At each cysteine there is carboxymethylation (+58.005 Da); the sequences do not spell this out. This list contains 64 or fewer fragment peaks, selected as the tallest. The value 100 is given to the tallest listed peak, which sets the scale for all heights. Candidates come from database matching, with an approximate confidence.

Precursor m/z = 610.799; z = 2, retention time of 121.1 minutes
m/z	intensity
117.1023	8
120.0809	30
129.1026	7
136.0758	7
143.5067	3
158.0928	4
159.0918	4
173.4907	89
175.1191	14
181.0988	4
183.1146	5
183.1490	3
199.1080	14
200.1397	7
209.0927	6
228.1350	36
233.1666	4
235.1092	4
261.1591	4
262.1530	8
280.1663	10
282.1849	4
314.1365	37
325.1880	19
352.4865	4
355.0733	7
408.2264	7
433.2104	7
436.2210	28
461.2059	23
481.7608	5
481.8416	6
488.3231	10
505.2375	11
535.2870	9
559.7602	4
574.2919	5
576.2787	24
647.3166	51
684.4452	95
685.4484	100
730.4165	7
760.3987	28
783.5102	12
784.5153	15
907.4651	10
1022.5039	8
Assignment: [+27.9949]-AVDFLAANESR - 85%; another sequence or form - 15%
Modified residues: formylation on the N-terminus
Molecular formula: C52H81N15O19
Share of listed intensity explained: 34%
Bond coverage: 8 of 10
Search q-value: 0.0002
Source protein: Inner nuclear membrane protein Man1 (LEMD3, Q9Y2U8)
Species: Homo sapiens
Observed mass: 1219.583 Da
Order taken from the database: A1-V2, N8-E9
Fragment ions:
m/z 120.0809: Imm-F
m/z 158.0928: y1-NH3
m/z 175.1191: y1
m/z 181.0988: b2-H2O
m/z 199.1080: b2
m/z 262.1530: y2
m/z 314.1365: b3
m/z 433.2104: a4
m/z 461.2059: b4
m/z 505.2375: y4
m/z 574.2919: b5
m/z 576.2787: y5
m/z 647.3166: y6
m/z 760.3987: y7
m/z 907.4651: y8
m/z 1022.5039: y9

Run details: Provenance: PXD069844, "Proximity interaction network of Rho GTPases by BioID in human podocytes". organism=Homo sapiens. Doxycycline-induced BirA-Rho GTPase, 50 uM biotin 16 h, RIPA lysis, streptavidin pulldown, gel stacking band, trypsin digestion, nanoLC 3 h gradient, Orbitrap Fusion HCD, Mascot search. Conditions of this sample: material: immortalized podocytes, streptavidin pulldown; treatment: BioID bait Cdc42; genotype: wild type. The protein sample was treated with trypsin for digestion. Spectra were acquired on Orbitrap Fusion.